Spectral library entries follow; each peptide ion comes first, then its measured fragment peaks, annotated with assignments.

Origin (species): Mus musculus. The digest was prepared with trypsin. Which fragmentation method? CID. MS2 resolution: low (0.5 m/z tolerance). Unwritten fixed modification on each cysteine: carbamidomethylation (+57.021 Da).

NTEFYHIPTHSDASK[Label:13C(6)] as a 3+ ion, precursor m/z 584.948
188.18 / 88 (a2),
199.23 / 60,
216.21 / 233 (b2),
311.23 / 206 (y3),
327.18 / 84 (b3-18),
345.16 / 82 (b3),
388.03 / 70,
414.14 / 61,
424.73 / 271 (y8^2),
425.58 / 102,
444.46 / 138 (b7-18^2),
445.13 / 70,
478.20 / 58,
481.43 / 111 (y9^2),
507.27 / 63,
513.14 / 94 (y5),
522.02 / 87,
526.24 / 63,
547.19 / 172 (y14^3),
549.97 / 175 (y10^2),
550.70 / 65,
559.08 / 101,
560.05 / 75,
561.26 / 90,
562.00 / 64,
563.01 / 68,
564.36 / 167,
567.44 / 76,
568.36 / 56,
572.85 / 158,
573.61 / 283,
576.10 / 209,
576.92 / 174,
579.24 / 696 (precursor-18^3),
599.93 / 53,
631.46 / 212 (y11^2),
632.41 / 61,
690.42 / 65,
705.11 / 661 (y12^2),
705.93 / 134,
713.10 / 88,
713.82 / 58,
718.22 / 79,
722.13 / 163 (b12^2),
755.50 / 81,
756.41 / 74,
760.55 / 158 (y13-18^2),
761.30 / 128,
769.60 / 1000 (y13^2),
770.41 / 378,
774.31 / 58 (b6-18),
775.17 / 64,
783.30 / 61,
792.50 / 89,
802.07 / 56,
816.03 / 111,
819.82 / 79 (y14^2),
825.53 / 150,
848.45 / 463 (y8),
849.42 / 221 (y8 13C),
850.37 / 54,
887.39 / 62 (b7-18),
888.36 / 75,
905.37 / 76 (b7)
Posterior probability: 0.99